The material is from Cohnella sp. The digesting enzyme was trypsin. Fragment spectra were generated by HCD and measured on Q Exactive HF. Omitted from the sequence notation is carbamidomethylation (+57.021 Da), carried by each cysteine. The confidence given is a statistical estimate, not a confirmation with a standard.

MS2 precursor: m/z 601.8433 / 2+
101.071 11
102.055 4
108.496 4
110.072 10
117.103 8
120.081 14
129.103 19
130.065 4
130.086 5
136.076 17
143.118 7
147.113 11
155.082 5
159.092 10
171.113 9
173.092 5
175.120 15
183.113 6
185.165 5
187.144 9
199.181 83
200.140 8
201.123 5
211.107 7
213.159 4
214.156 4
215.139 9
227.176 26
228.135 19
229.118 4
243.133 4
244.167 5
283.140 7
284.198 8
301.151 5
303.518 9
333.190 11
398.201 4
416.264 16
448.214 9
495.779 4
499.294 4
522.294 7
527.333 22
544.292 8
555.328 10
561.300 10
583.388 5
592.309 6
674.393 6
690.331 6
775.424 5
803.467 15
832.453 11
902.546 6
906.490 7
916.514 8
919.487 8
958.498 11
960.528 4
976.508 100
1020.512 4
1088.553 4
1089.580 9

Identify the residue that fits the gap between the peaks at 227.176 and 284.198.
That is a gap of 57.022, so it matches glycine (G) (residue mass 57.021).

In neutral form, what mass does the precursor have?
1201.672 Da, i.e. (m/z − 1.00728) × 2.

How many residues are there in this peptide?
The peptide is 12 residues long.

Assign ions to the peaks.
y1 175.120
y3 333.190
y4 448.214
y5 561.300
y6 674.393
y7 775.424
y8 832.453
y9 919.487
y10 976.508
y11 1089.580
b2 227.176
b3 284.198
y10-H2O 958.498
a2 199.181
IG-CO internal 143.118
IG internal 171.113
TL-CO internal 187.144
LD-CO internal 201.123
TL internal 215.139
LD internal 229.118

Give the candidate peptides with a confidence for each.
IIGSGTLLDSAR
Chance of being right: 99%

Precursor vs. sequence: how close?
The theoretical value, m/z 601.8406, yields a relative error of +4.5 ppm.